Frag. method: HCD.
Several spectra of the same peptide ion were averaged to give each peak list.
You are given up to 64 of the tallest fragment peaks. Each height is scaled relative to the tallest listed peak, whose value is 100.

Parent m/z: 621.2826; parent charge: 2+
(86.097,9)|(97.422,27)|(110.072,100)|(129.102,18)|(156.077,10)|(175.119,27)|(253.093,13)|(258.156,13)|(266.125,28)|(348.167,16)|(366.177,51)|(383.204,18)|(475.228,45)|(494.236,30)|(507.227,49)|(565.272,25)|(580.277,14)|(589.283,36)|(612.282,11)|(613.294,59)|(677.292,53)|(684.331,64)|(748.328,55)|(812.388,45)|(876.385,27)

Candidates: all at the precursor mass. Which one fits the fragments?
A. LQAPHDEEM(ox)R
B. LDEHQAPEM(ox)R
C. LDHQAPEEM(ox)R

C - LDHQAPEEM(ox)R. The counts of b and y ions that match are 1 for A, 2 for B and 8 for C.

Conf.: firm
Fragment ions:
ion	m/z
immonium L/I	86.10
immonium H	110.07
y_1	175.12
int. DH	253.09
y_2-CH4SO	258.16
int. HQ	266.13
b_3-H2O	348.17
b_3	366.18
y_8-CH4SO²⁺	475.23
b_4	494.24
y_8²⁺	507.23
b_5	565.27
precursor-CH4SO²⁺	589.28
precursor-H2O²⁺	612.28
y_5-CH4SO	613.29
y_5	677.29
y_6-CH4SO	684.33
y_6	748.33
y_7-CH4SO	812.39
y_7	876.39